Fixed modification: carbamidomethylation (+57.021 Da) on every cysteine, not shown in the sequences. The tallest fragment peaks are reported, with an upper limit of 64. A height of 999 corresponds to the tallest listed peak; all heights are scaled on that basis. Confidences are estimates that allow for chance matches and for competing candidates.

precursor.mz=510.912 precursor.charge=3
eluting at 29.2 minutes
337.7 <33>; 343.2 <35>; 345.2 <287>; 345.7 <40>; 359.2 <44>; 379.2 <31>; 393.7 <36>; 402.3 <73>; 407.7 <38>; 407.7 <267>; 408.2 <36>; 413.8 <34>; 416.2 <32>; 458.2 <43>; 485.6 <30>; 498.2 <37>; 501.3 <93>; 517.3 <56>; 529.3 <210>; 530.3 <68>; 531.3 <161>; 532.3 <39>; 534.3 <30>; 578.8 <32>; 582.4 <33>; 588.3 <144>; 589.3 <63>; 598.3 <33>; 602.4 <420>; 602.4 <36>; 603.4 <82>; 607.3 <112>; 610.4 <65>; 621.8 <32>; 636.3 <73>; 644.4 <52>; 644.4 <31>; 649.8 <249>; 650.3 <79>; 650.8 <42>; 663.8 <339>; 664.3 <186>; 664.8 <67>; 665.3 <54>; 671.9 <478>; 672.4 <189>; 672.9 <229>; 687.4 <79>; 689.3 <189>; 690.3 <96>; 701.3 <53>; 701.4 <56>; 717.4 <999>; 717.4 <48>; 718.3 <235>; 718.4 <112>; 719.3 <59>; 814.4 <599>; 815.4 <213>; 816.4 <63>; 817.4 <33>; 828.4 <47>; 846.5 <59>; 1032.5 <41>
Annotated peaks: 602.4 y5, 636.3 y10(2+), 671.9 y11(2+), 416.2 b4, 578.8 b10(2+), 607.3 b11(2+), 663.8 b12(2+), 407.7 y7(2+) or b7(2+), 531.3 b5 or y4, 717.4 y6 or b6, 814.4 y7 or b7
Peptide call: GMARDWPDARGIW, 0.99
Modified residues: none; Bonds covered: 7 of 12; Observed mass: 1529.714 Da; Specificity: one end was not made by the enzyme; Stretches of unproven order: G1-M2, D5-D8, A9-R10

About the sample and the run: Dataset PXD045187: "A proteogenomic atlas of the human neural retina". The sample derives from Homo sapiens. Retina homogenised, reduced/alkylated, in-solution digestion with trypsin, chymotrypsin or LysC+AspN; Evosep One C18 (30 samples/day), timsTOF Pro 2, positive mode dda-PASEF. Recorded for this sample: material: neural retina; clinical group: healthy (no visual impairment). Digested with chymotrypsin. The peptides were measured on timsTOF Pro 2. The fragment scans are low resolution (about ±0.5 m/z).